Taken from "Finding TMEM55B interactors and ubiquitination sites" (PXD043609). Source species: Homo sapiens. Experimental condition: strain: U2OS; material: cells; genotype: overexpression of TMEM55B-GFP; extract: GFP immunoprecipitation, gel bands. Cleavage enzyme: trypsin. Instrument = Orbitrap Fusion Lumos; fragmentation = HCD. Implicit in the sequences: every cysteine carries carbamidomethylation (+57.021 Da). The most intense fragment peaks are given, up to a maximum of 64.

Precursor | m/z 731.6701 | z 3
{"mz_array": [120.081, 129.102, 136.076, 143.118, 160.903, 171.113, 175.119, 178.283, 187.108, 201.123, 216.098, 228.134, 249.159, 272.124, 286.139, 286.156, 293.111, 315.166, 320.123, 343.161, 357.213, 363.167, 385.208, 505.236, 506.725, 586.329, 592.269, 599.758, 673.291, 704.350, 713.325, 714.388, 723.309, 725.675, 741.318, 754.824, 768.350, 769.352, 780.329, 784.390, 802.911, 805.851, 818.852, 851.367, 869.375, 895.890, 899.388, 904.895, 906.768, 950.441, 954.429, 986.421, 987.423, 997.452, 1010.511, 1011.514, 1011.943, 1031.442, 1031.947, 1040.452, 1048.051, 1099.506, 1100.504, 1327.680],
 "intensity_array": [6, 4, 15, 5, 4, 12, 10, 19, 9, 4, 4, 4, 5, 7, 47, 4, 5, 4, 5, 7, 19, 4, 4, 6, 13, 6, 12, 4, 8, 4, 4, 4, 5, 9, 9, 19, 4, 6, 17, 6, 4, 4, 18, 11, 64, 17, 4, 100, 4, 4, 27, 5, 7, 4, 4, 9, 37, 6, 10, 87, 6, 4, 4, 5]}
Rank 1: IGDVATQYFADRDMFCAGR (confidence 0.99)
Mods: only the fixed ones
Matched intensity: 70%
Bonds covered: 12 of 18
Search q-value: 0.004
Precursor neutral mass: 2191.988 Da
Order taken from the database: A10-D11, R12-D13, M14-G18
Annotated peaks: 904.895 y15++; 1040.452 y18++; 869.375 y14++; 286.139 b3+; 1011.943 y17++; 954.429 y16++; 754.824 y12++; 357.213 a4+; 818.852 y13++; 895.890 y15-H2O++; 136.076 Y immonium; 506.725 y8++; 171.113 b2+; 1031.947 y18-NH3++; 175.119 y1+; 741.318 y6+; 673.291 y11++; 272.124 GDV internal; 343.161 GDVA internal; 120.081 F immonium; 1031.442 y18-H2O++; 143.118 a2+; 599.758 y10++; 385.208 b4+